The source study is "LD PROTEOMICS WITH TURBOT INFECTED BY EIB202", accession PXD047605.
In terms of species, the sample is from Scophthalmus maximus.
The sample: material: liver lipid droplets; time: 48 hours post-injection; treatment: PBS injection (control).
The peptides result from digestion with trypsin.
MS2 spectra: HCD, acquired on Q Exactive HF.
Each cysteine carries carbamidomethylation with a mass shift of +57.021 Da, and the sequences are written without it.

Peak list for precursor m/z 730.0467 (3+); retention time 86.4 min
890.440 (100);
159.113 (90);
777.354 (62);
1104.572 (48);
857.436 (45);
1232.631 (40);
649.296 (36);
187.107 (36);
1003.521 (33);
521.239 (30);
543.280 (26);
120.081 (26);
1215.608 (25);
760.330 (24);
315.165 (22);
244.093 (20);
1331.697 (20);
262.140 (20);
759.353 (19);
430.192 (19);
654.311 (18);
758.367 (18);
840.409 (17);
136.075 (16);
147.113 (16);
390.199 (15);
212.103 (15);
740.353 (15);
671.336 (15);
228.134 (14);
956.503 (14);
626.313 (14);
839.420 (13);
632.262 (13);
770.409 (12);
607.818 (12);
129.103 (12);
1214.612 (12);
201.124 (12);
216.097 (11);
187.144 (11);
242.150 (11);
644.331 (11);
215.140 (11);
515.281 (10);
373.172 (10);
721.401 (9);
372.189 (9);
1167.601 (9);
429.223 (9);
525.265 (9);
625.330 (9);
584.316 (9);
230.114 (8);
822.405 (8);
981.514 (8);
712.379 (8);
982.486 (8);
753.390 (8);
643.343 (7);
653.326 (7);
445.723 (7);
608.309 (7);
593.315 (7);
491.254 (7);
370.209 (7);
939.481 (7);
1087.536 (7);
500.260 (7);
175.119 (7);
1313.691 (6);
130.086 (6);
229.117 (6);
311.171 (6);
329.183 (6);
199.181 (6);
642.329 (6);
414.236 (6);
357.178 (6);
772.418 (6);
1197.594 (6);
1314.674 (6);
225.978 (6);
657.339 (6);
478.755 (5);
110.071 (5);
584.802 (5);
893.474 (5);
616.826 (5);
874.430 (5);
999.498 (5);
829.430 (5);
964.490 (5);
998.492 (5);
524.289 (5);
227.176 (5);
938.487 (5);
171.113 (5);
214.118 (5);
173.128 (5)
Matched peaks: 147.113 [y1], 262.140 [y2], 390.199 [y3], 521.239 [y4], 649.296 [y5], 777.354 [y6], 890.440 [y7], 445.723 [y7^2+], 1003.521 [y8], 1104.572 [y9], 1232.631 [y10], 616.826 [y10^2+], 1331.697 [y11], 625.330 [y16^3+], 187.107 [b2], 315.165 [b3], 430.192 [b4], 543.280 [b5], 644.331 [b6], 758.367 [b7], 857.436 [b8], 956.503 [b9], 129.103 [y1-H2O], 130.086 [y1-NH3], 372.189 [y3-H2O], 373.172 [y3-NH3], 759.353 [y6-H2O], 760.330 [y6-NH3], 1087.536 [y9-NH3], 1214.612 [y10-H2O], 1215.608 [y10-NH3], 607.818 [y10-H2O^2+], 608.309 [y10-NH3^2+], 1313.691 [y11-H2O], 1314.674 [y11-NH3], 525.265 [b5-H2O], 626.313 [b6-H2O], 740.353 [b7-H2O], 839.420 [b8-H2O], 840.409 [b8-NH3], 938.487 [b9-H2O], 939.481 [b9-NH3], 1167.601 [b11-H2O], 159.113 [a2], 515.281 [a5], 187.144 [internal LT-CO], 199.181 [internal LL-CO], 201.124 [internal DL-CO], 212.103 [internal QT-H2O], 214.118 [internal NV], 215.140 [internal LT], 216.097 [internal TN], 227.176 [internal LL], 228.134 [internal VQ], 229.117 [internal DL], 230.114 [internal QT], 242.150 [internal LQ], 244.093 [internal QD], 311.171 [internal LTN-H2O], 329.183 [internal LTN], 357.178 [internal QDL], 370.209 [internal LQQ], 414.236 [internal TNVV]
Candidates:
* SVQDLTNVVQTLLQQMQDK [99%]
Elemental formula: C92H158N26O33S
Theoretical neutral mass: 2187.1205 Da
Error: -1.0 ppm
Matched intensity: 79%
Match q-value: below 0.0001
Source protein: Heat shock factor-binding protein 1 (hsbp1b, A0A8D3AJZ5)
Observed mass: 2187.118 Da
Order not fixed by the main ion series: S1-V2